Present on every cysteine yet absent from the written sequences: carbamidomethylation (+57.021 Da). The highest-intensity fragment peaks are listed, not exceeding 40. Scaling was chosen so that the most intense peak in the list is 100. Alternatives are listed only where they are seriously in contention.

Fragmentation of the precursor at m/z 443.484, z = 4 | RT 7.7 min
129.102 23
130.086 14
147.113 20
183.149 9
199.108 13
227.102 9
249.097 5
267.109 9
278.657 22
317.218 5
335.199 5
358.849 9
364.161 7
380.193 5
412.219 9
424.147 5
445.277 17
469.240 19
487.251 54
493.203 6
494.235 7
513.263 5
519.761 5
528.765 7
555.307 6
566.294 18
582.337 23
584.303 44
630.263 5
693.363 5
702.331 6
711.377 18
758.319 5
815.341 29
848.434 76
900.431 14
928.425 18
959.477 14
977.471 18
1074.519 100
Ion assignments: y1 147.113 | y3 317.218 | y5 445.277 | y6 582.337 | y7 711.377 | y8 848.434 | y9 977.471 | y10 1074.519 | y10^3 358.849 | b5 487.251 | b6 584.303 | y1-18 129.102 | y1-17 130.086 | y7-18 693.363 | y9-18 959.477 | y10-18^2 528.765 | b5-18 469.240 | b6-18 566.294 | internal PE-28 199.108 | internal PE 227.102 | internal EH-18 249.097 | internal EH 267.109 | internal PEH 364.161 | internal PEHE 493.203 | internal PEHEH 630.263
Best candidate: ADKTAPLPEHEHGAGIK 99%
Chemical formula: C77H123N23O25 | Theoretical neutral mass: 1769.9060 Da | Matched intensity: 78%

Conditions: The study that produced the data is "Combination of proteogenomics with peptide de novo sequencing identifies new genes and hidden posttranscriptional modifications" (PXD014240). Material from Sordaria macrospora was analysed. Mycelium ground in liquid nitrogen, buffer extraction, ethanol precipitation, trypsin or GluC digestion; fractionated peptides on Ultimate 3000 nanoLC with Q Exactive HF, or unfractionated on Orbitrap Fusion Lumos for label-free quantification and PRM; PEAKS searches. Recorded for this sample: strain: R19027 (wild type); genotype: wild type; genome: PRJNA391581; material: mycelium; time: 7 days; medium: BMM liquid medium; method: trypsin digestion, pH 8. Proteins were digested with trypsin.